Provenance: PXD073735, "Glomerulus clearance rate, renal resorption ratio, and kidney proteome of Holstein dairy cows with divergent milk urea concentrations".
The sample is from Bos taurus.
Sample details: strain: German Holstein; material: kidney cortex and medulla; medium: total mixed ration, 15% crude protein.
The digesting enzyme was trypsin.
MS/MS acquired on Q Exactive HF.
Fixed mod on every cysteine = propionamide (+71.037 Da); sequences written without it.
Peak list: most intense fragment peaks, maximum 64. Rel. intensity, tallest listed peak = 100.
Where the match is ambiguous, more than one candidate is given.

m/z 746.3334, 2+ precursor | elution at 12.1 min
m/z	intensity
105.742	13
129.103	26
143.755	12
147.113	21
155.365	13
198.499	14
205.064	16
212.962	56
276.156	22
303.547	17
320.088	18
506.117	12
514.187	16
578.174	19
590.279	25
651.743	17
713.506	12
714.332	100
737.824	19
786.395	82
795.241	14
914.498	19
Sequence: M(ox)GDEEKPVGAGEEK
Match confidence: confident
Theoretical neutral mass: 1490.6559 Da; Error: -2.4 ppm; Explained intensity: 65%; Backbone bonds with an ion: 7 of 13; Stretches of unproven order: M1-G2, P7-V8, G9-E12
Explained peaks: 129.103 = y1-H2O | 147.113 = y1 | 205.064 = b2 | 276.156 = y2 | 320.088 = b3 | 578.174 = b5 | 590.279 = y6 | 714.332 = prec-CH4SO^2 | 737.824 = prec-NH3^2 | 786.395 = y8 | 914.498 = y9